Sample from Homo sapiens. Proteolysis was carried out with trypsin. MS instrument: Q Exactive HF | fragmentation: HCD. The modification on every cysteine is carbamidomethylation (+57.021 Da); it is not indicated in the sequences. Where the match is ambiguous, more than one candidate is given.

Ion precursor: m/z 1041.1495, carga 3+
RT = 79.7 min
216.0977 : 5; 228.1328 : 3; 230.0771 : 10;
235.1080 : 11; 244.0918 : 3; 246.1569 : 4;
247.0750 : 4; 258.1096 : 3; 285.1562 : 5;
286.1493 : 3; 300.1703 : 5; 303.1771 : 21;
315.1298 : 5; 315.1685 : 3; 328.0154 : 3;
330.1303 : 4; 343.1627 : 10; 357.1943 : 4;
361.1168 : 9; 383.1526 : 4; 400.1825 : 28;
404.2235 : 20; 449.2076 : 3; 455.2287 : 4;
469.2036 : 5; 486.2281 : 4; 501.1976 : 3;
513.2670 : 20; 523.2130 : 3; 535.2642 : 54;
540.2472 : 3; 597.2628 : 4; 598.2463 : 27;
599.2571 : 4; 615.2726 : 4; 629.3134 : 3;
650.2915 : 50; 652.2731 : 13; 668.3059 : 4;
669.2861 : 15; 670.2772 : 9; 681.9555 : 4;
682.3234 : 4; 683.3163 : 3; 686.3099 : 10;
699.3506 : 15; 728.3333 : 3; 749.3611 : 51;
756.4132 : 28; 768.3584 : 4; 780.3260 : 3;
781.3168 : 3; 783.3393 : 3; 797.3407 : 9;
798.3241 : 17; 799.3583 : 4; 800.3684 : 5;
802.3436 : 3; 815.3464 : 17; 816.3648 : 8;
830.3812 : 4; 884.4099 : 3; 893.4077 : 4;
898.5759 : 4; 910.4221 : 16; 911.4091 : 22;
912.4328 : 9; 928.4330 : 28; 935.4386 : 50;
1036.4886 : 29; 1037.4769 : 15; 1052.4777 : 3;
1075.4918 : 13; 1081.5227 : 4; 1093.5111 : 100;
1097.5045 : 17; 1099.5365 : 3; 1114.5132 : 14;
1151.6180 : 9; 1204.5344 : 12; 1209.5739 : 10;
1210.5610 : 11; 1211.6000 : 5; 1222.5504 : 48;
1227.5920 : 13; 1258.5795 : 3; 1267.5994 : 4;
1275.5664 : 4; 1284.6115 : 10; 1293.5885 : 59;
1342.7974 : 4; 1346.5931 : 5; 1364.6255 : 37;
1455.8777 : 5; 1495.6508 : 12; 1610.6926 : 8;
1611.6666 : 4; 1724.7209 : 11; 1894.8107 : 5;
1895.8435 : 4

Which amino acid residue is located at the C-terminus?
Arginine (R)

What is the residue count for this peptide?
29 residues in total.

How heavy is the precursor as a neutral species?
A neutral mass of 3120.427 Da follows from (m/z − 1.00728) × 3.

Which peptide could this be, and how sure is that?
QSVGNEAEIWLGLNDMAAEGTWVDMTGAR (very high)

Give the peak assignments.
246.1569 y2 +AR, 303.1771 y3 +G, 404.2235 y4 +T, 535.2642 y5 +M, 650.2915 y6 +D, 749.3611 y7 +V, 935.4386 y8 +W, 1036.4886 y9 +T, 1093.5111 y10 +G, 1222.5504 y11 +E, 1293.5885 y12 +A, 1364.6255 y13 +A, 1495.6508 y14 +M, 1610.6926 y15 +D, 1724.7209 y16 +N, 1097.5045 y20++, 216.0977 b2 +QS, 315.1685 b3 +V, 486.2281 b5 +GN, 615.2726 b6 +E, 686.3099 b7 +A, 815.3464 b8 +E, 928.4330 b9 +I, 1114.5132 b10 +W, 1227.5920 b11 +L, 1284.6115 b12 +G, 286.1493 y3-NH3, 1075.4918 y10-H2O, 1204.5344 y11-H2O, 1275.5664 y12-H2O, 469.2036 b5-NH3, 597.2628 b6-H2O, 598.2463 b6-NH3, 668.3059 b7-H2O, 669.2861 b7-NH3, 797.3407 b8-H2O, 798.3241 b8-NH3, 910.4221 b9-H2O, 911.4091 b9-NH3, 1209.5739 b11-H2O, 1210.5610 b11-NH3, 1267.5994 b12-NH3, 228.1328 internal LN, 230.0771 internal ND, 244.0918 internal NE, 247.0750 internal DM, 258.1096 internal AEG, 285.1562 internal GLN, 300.1703 internal IW, 315.1298 internal NEA, 330.1303 internal EAE, 343.1627 internal LND, 357.1943 internal WLG, 361.1168 internal NDM, 400.1825 internal VGNE

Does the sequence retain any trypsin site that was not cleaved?
Missed cleavages: none.

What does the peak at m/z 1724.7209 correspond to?
m/z 1724.7209 = y16; the last 16 residues (NDMAAEGTWVDMTGAR), charge 1+.